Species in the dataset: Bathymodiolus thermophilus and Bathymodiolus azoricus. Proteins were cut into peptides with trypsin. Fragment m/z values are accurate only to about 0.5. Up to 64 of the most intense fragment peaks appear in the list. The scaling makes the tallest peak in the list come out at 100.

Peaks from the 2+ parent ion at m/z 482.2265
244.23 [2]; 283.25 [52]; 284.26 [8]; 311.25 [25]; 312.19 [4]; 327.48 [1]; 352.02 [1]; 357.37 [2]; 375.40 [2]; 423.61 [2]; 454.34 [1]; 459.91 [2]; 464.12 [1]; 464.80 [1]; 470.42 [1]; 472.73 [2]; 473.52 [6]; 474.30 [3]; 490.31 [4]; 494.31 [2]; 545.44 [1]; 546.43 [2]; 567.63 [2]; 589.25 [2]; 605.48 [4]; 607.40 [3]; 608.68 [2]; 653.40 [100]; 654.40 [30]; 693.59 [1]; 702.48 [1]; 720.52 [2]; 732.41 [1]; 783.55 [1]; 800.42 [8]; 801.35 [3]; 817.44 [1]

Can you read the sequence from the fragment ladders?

Since the precursor at m/z 482.2265 has charge 2+, its neutral mass is 962.438 Da.

Start at 19.018 (water plus a proton) and follow the y series from the C-terminus:
y? 375.40: +356.38 = an unresolved gap
y? 490.31: +114.91 = D
y? 653.40: +163.09 = Y
y? 800.42: +147.02 = F
Step from the final y ion to the whole peptide (MH+): 163.03 = Y

The b series goes from the N-terminus, and its starting value is a proton (1.007):
b2 311.25: +310.24 = a gap, perhaps F + Y, or M(+15.99) + Y
b3 474.30: +163.05 = Y
b4 589.25: +114.95 = D
b6 817.44: +228.19 = a gap, perhaps D + L/I, or E + V, or M + P, or N + N
How far from the last b ion to MH+ minus water? 128.00 = K/Q

The steps fix YFYD[gap 228.19](K/Q), where a mass stands for residues that they leave open.

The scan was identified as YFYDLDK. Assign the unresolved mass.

Gap 228.19 -> LD (228.111)
Calculated mass 962.439 Da; observed 962.438 Da.

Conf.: very strong
Matched peaks: a2+ 283.25; b2+ 311.25; y3-H2O+ 357.37; y3+ 375.40; b3+ 474.30; y4+ 490.31; b4+ 589.25; y5+ 653.40; y5+ M+1 654.40; y6+ 800.42; y6+ M+1 801.35; b6+ 817.44